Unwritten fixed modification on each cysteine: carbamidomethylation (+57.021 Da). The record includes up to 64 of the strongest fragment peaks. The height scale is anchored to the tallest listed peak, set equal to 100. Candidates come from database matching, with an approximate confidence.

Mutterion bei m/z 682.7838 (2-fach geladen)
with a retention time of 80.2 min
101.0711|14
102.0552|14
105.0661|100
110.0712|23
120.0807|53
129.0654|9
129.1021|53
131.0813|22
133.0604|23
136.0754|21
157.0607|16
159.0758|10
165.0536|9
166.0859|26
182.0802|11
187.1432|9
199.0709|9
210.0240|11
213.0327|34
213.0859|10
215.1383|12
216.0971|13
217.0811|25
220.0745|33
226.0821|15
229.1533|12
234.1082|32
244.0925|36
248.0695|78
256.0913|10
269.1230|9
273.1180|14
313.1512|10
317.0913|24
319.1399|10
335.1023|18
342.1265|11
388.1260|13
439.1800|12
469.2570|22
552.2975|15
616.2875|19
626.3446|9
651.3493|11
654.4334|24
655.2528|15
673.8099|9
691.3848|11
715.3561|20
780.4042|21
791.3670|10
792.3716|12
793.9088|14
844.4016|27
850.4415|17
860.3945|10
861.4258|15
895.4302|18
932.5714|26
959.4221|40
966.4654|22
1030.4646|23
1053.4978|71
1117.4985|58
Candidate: SCSADEVM(ox)RFF - secure
Calculated mass: 1363.5537 Da; Error: -0.5 ppm; Matched intensity: 44%; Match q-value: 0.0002; From protein: Heterogeneous nuclear ribonucleoprotein H2 (HNRNPH2, P55795); Protein positions: 21-31; Order taken from the database: S1-C2
Peak identities: 102.06 immonium E, 120.08 immonium F, 166.09 y(1)+, 220.07 a(2)+, 248.07 b(2)+, 313.15 y(2)+, 317.09 b(3)-H2O+, 335.10 b(3)+, 388.13 b(4)-H2O+, 469.26 y(3)+, 616.29 y(4)+, 715.36 y(5)+, 780.40 y(6)-CH4SO+, 844.40 y(6)+, 895.43 y(7)-CH4SO+, 959.42 y(7)+, 966.47 y(8)-CH4SO+, 1030.46 y(8)+, 1053.50 y(9)-CH4SO+, 1117.50 y(9)+

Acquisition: This sample is of Homo sapiens origin. Experimental condition: material: prefrontal cortex, sarkosyl-insoluble filament extract; clinical group: FTLD-TDP type C; extract: sarkosyl-insoluble, chymotrypsin digest; fraction: 2. Digestion of the proteins employed chymotrypsin. Which instrument and fragmentation? Q Exactive Plus and HCD.